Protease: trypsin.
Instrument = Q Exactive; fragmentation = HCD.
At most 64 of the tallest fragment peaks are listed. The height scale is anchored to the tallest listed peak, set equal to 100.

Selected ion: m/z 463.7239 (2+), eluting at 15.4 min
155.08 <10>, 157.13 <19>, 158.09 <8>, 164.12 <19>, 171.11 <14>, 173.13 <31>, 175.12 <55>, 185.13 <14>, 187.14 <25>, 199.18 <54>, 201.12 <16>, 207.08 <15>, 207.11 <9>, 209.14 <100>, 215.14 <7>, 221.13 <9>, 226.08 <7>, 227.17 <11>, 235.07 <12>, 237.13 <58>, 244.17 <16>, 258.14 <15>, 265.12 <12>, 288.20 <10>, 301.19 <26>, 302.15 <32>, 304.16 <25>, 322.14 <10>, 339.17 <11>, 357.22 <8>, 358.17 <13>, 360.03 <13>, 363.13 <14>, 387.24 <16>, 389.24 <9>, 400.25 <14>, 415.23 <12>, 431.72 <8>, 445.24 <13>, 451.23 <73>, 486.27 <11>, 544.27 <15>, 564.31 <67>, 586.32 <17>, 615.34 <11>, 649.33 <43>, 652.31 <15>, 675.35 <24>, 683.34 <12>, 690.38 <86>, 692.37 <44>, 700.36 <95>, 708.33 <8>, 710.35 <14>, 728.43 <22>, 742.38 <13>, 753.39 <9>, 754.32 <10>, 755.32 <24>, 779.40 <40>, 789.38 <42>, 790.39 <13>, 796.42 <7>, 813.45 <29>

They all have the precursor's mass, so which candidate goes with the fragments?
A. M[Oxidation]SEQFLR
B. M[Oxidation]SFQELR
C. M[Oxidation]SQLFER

C fits best. Matches among the b and y ions: 5 for A, 5 for B and 8 for C.

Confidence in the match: 99%
Peak labels: 451.23: y(3)+, 564.31: y(4)+, 175.12: y(1)+, 692.37: y(5)+, 779.40: y(6)+, 304.16: y(2)+, 675.35: y(5)-NH3+, 207.08: a(2)+, 363.13: b(3)+, 235.07: b(2)+, 158.09: y(1)-NH3+, 431.72: parent-CH4SO++